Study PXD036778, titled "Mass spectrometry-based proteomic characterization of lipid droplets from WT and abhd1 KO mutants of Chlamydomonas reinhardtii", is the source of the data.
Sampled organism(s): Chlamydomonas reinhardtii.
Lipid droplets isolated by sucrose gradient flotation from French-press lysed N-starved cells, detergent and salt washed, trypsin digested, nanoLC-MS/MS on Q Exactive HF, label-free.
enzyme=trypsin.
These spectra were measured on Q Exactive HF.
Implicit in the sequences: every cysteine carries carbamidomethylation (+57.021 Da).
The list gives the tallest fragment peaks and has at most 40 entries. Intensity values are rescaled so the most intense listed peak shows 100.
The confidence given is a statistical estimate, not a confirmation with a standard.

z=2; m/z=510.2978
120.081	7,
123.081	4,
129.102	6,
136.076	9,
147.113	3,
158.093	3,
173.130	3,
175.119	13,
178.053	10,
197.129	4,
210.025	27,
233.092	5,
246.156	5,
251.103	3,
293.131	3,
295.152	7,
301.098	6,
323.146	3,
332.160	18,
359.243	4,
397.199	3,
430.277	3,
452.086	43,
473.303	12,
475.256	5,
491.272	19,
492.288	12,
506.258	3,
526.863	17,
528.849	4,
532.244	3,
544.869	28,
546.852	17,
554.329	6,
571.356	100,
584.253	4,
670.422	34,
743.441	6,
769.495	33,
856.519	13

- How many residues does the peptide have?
  9 amino acid residues.

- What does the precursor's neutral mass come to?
  1018.581 Da = 2 × (m/z − 1.00728).

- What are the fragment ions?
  {"Imm-Y": 136.076, "y1-NH3+": 158.093, "y1+": 175.119, "int. VP": 197.129, "b2-H2O+": 233.092, "b2+": 251.103, "b3-H2O+": 332.160, "y5-NH3+": 554.329, "y5+": 571.356, "y6+": 670.422, "y7+": 769.495, "y8+": 856.519}

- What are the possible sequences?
  YSVVPVVTR 0.99

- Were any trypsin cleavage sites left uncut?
  Zero.

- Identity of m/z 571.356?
  The signal at m/z 571.356 corresponds to y5+, namely the last 5 residues (PVVTR), charge 1+.